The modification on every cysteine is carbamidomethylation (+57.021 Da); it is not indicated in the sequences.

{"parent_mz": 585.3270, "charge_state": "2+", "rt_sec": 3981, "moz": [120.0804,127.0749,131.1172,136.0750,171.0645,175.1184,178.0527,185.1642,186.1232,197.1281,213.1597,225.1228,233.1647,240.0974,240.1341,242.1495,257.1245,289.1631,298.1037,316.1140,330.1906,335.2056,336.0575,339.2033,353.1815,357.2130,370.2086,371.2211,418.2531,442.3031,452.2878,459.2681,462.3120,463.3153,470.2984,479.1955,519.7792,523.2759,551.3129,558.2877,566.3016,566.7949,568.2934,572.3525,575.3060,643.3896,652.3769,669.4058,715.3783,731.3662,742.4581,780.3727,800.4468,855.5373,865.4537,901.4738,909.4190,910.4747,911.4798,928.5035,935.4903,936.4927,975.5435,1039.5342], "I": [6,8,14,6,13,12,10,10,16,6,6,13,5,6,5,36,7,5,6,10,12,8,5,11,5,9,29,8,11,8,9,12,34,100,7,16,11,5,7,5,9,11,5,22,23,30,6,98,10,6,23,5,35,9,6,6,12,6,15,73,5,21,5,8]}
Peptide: IQQMPLGINR
Match probability: 0.99
Modifications: none
Elemental formula: C50H88N16O14S
Error: +0.7 ppm
Share of listed intensity explained: 39%
Bonds covered: 7 of 9
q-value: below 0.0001
Source protein: NADH-quinone oxidoreductase subunit B (nuoB, P9WJH1)
Protein positions: 150-159
Taxon: Mycobacterium tuberculosis
Observed mass: 1168.639 Da
Order not fixed by the main ion series: I1-Q2, G7-I8
Fragment annotation: 175.1184 (y1); 225.1228 (b2-NH3); 242.1495 (b2); 289.1631 (y2); 335.2056 (y6++); 353.1815 (b3-NH3); 370.2086 (b3); 459.2681 (y4); 572.3525 (y5); 652.3769 (y6-NH3); 669.4058 (y6); 800.4468 (y7); 911.4798 (y8-NH3); 928.5035 (y8); 1039.5342 (y9-NH3)
Probable co-eluting peptide: EGEIVAGVIQR, charge 2, m/z 585.83; its peaks: 316.1140 (b3); 643.3896 (y6); 742.4581 (y7); 855.5373 (y8)

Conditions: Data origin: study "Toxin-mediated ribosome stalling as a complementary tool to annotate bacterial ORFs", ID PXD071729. The sample analysed here came from Mycobacterium tuberculosis H37Rv. enzyme=trypsin. The mass spectrometer used for acquisition was Orbitrap Eclipse.